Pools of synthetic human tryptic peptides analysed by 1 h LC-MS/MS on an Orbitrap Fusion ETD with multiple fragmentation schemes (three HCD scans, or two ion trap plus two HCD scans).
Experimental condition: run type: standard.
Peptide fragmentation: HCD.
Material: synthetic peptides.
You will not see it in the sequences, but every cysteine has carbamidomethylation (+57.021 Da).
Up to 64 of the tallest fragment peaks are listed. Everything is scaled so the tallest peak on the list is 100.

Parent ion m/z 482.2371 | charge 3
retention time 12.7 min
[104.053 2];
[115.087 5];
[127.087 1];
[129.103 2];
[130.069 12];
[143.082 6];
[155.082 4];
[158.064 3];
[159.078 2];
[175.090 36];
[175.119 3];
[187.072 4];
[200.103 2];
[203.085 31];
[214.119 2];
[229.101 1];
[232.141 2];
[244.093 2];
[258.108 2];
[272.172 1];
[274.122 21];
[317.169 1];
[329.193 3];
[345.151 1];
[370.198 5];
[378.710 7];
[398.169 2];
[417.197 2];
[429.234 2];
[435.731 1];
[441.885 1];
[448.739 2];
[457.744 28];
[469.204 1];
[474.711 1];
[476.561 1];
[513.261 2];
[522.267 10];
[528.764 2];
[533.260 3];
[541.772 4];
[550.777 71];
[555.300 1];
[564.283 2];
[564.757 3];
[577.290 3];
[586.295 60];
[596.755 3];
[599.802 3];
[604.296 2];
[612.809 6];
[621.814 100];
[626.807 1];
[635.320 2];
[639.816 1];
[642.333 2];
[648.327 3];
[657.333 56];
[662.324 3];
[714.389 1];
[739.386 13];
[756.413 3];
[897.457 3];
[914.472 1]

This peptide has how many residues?
Length: 15 residues.

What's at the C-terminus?
R = arginine.

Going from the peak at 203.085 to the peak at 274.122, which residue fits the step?
Gap 71.037: alanine (A), residue mass 71.037.

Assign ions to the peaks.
{"175.12": "y1", "272.17": "y2", "329.19": "y3", "756.41": "y7", "378.71": "y7 2+", "429.23": "y8 2+", "457.74": "y9 2+", "522.27": "y10 2+", "550.78": "y11 2+", "586.30": "y12 2+", "621.81": "y13 2+", "657.33": "y14 2+", "203.09": "b2", "274.12": "b3", "555.30": "y5-NH3", "642.33": "y6-NH3", "739.39": "y7-NH3", "370.20": "y7-NH3 2+", "897.46": "y9-NH3", "448.74": "y9-H2O 2+", "513.26": "y10-H2O 2+", "541.77": "y11-H2O 2+", "577.29": "y12-H2O 2+", "612.81": "y13-H2O 2+", "648.33": "y14-H2O 2+", "175.09": "a2", "476.56": "parent-NH3 3+", "115.09": "internal AA-CO", "127.09": "internal GP-CO", "143.08": "internal AA", "155.08": "internal GP", "159.08": "internal GT", "187.07": "internal GE", "200.10": "internal AAG", "214.12": "internal AAA", "244.09": "internal GEG", "258.11": "internal AGE", "104.05": "imm. M"}

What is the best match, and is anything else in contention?
MAAAGEGTPSSRGPR
Estimated confidence: 99%

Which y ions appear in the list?
y1, y2, y3, y7, y8, y9, y10, y11, y12, y13 and y14.

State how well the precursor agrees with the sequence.
Error in ppm: +0.4 (calculated m/z 482.2369).

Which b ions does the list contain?
b2 and b3.